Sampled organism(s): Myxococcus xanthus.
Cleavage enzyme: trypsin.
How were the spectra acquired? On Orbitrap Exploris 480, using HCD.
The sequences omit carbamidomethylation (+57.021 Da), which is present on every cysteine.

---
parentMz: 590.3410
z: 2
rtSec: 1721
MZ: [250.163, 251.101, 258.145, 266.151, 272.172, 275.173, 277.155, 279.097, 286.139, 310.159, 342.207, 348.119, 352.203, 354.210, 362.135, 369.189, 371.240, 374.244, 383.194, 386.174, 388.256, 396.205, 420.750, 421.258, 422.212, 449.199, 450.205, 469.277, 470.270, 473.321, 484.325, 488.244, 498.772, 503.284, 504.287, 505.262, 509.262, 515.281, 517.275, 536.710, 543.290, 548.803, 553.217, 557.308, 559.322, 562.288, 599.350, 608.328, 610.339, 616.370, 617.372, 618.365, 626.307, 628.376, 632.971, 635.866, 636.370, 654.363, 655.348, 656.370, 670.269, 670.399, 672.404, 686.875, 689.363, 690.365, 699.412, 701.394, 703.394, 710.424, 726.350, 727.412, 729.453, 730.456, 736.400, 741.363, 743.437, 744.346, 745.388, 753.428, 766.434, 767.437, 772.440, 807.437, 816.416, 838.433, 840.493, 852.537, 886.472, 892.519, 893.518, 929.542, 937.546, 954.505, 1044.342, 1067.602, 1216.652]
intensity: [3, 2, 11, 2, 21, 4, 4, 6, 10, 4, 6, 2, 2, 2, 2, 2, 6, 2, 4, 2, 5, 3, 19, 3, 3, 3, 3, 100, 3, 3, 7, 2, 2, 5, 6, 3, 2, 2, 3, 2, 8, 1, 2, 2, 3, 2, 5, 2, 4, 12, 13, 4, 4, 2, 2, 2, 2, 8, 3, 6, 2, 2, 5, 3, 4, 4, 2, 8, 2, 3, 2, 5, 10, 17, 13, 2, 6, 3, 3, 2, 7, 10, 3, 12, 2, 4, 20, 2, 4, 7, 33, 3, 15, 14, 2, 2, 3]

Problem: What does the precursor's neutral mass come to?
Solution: In daltons, 1178.667, from (m/z − 1.00728) × 2.

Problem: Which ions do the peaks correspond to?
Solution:
559.322 → y5
672.404 → y6
743.437 → y7
840.493 → y8
420.750 → y8^2+
937.546 → y9
469.277 → y9^2+
266.151 → internal PPA

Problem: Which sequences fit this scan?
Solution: EIPPALDVLGR
Est. probability: 0.99
Not ruled out: none
Likely co-fragmented peptide: VRPAWVGIDTADLPVR (3+, m/z 588.99): y3 371.240, y4 484.325, y5 599.350, b7 766.434